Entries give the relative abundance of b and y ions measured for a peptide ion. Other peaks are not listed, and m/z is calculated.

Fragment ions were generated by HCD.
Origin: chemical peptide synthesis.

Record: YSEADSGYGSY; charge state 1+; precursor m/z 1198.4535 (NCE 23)
182.08 1 y1
251.10 2 b2
269.11 2 y2
326.13 5 y3
380.15 3 b3
451.18 6 b4
489.20 6 y4
546.22 11 y5
566.21 16 b5
633.25 43 y6
653.24 24 b6
710.26 42 b7
748.28 25 y7
819.32 23 y8
873.33 100 b8
930.35 44 b9
948.36 17 y9
1017.38 63 b10
1035.39 6 y10

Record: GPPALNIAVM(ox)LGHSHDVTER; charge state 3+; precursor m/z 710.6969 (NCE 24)
155.08 27 b2
175.12 4 y1
252.13 7 b3
323.17 7 b4
436.26 12 b5
649.30 3 y11^2+
663.38 5 b7
698.84 6 y12^2+
734.35 15 y13^2+
790.90 10 y14^2+
847.92 30 y15^2+
904.46 15 y16^2+
939.98 11 y17^2+
988.50 100 y18^2+

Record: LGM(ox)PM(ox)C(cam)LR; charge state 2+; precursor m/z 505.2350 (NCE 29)
171.11 10 b2
175.12 5 y1
288.20 1 y2
298.14 1 y4^2+
318.15 19 b3
346.66 26 y5^2+
420.18 16 y6^2+
448.23 5 y3
448.69 2 y7^2+
562.24 1 b5
595.27 3 y4
692.32 100 y5
722.27 1 b6
839.36 3 y6
896.38 9 y7

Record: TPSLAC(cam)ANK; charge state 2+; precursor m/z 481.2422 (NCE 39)
147.11 35 y1
199.11 51 b2
261.16 48 y2
286.14 14 b3
332.19 34 y3
399.22 3 b4
430.72 39 y8^2+
470.26 3 b5
492.22 46 y4
563.26 82 y5
630.29 2 b6
676.34 44 y6
763.38 100 y7
860.43 8 y8

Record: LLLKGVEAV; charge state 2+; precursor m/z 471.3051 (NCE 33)
118.09 100 y1
189.12 61 y2
227.18 58 b2
318.17 4 y3
340.26 7 b3
377.25 2 b7^2+
417.23 2 y4
468.35 4 b4
474.26 3 y5
525.38 10 b5
602.35 29 y6
624.44 19 b6
715.43 80 y7
753.49 35 b7
824.52 22 b8
828.52 19 y8

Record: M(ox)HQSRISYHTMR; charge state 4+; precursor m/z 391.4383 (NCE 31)
175.12 40 y1
204.11 4 y3^2+
272.64 19 y4^2+
285.10 4 b2
306.16 34 y2
328.65 2 b5^2+
354.17 4 y5^2+
355.19 8 y8^3+
385.19 4 b6^2+
397.68 8 y6^2+
407.21 100 y3
426.88 10 y10^3+
428.71 14 b7^2+
472.57 27 y11^3+
544.27 16 y4
575.79 14 y9^2+
639.82 18 y10^2+
794.36 4 y6
856.41 3 b7

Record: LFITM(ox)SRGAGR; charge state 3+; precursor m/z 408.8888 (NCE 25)
175.12 1 y1
232.14 1 y2
258.65 1 y5^2+
261.16 12 b2
302.17 1 y6^2+
303.18 1 y3
360.20 1 y4
374.24 1 b3
375.69 2 y7^2+
426.21 26 y8^2+
433.23 1 b7^2+
461.74 1 b8^2+
482.75 100 y9^2+
556.29 44 y10^2+

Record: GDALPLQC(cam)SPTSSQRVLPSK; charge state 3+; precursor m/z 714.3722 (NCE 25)
147.11 2 y1
173.06 1 b2
234.14 1 y2
244.09 23 b3
331.20 4 y3
357.18 10 b4
454.23 1 b5
567.31 1 b6
600.34 1 y11^2+
643.86 2 y12^2+
723.87 6 y13^2+
787.90 7 y14^2+
844.44 4 y15^2+
855.40 1 b8
892.97 100 y16^2+
949.51 2 y17^2+
985.03 1 y18^2+
1199.67 1 y11
1286.71 1 y12

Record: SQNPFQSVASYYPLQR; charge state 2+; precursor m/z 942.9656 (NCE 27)
175.12 14 y1
216.10 50 b2
330.14 26 b3
513.31 99 y4
574.26 13 b5
676.38 49 y5
778.40 29 y13^2+
789.35 7 b7
835.42 10 y14^2+
839.44 28 y6
888.42 13 b8
926.47 60 y7
959.46 8 b9
997.51 100 y8
1096.58 42 y9
1183.61 92 y10
1311.67 33 y11
1458.74 10 y12
1555.79 43 y13
1669.83 7 y14